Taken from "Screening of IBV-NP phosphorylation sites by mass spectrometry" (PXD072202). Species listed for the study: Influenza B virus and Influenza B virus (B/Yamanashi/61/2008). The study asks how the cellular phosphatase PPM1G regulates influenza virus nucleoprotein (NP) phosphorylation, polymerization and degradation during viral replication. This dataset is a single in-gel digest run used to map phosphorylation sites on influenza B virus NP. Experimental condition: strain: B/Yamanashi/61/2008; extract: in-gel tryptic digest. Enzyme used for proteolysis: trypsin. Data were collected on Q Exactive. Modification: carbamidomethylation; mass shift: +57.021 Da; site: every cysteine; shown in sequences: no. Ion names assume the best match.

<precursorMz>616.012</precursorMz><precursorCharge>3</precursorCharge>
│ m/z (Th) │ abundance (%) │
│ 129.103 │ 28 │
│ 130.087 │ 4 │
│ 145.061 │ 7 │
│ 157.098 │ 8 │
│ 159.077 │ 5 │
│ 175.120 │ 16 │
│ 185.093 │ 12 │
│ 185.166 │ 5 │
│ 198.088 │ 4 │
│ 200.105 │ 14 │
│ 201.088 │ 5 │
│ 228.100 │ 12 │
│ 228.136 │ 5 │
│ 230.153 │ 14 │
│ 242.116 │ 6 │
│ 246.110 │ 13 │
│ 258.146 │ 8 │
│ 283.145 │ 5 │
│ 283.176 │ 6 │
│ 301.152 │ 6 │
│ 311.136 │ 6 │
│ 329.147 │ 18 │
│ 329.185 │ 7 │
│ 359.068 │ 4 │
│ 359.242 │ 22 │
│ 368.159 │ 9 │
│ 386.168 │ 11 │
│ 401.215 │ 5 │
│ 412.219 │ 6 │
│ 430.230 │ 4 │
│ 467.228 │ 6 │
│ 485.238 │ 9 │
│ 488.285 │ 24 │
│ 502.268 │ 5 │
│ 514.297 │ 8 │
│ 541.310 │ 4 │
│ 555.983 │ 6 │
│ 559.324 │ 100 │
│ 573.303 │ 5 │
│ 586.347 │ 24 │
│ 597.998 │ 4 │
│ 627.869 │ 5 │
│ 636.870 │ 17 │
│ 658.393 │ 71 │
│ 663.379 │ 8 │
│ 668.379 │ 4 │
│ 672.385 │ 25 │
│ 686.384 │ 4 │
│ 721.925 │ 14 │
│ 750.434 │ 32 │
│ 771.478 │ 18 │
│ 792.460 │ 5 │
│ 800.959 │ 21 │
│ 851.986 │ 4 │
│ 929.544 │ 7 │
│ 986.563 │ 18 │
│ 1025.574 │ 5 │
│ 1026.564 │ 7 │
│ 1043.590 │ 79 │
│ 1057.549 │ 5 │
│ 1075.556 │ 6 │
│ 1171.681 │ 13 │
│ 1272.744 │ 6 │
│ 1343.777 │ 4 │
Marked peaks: 175.120 = y1 +R | 359.242 = y3 +AI | 488.285 = y4 +E | 559.324 = y5 +A | 658.393 = y6 +V | 771.478 = y7 +L | 929.544 = y9 +GT | 986.563 = y10 +G | 1043.590 = y11 +G | 1171.681 = y12 +K | 586.347 = y12^2+ | 1272.744 = y13 +T | 636.870 = y13^2+ | 1343.777 = y14 +A | 672.385 = y14^2+ | 721.925 = y15^2+ +V | 750.434 = y16^2+ +G | 800.959 = y17^2+ +T | 145.061 = b2 +SG | 246.110 = b3 +T | 541.310 = y5-H2O | 1025.574 = y11-H2O | 1026.564 = y11-NH3 | 627.869 = y13-H2O^2+ | 663.379 = y14-H2O^2+ | 228.100 = b3-H2O | 329.147 = b4-H2O | 386.168 = b5-H2O | 485.238 = b6-H2O | 129.103 = internal GV-CO | 157.098 = internal GV | 159.077 = internal GT | 201.088 = internal AE | 228.136 = internal GVA | 230.153 = internal TK | 258.146 = internal TGV | 329.185 = internal TGVA
Assignment: SGTTGVATKGGGTLVAEAIR
Chance of being right: 99%
Modified residues: none
Matched intensity: 81%
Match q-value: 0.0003
Order not shown by the fragments: S1-G2, G12-T13, A18-I19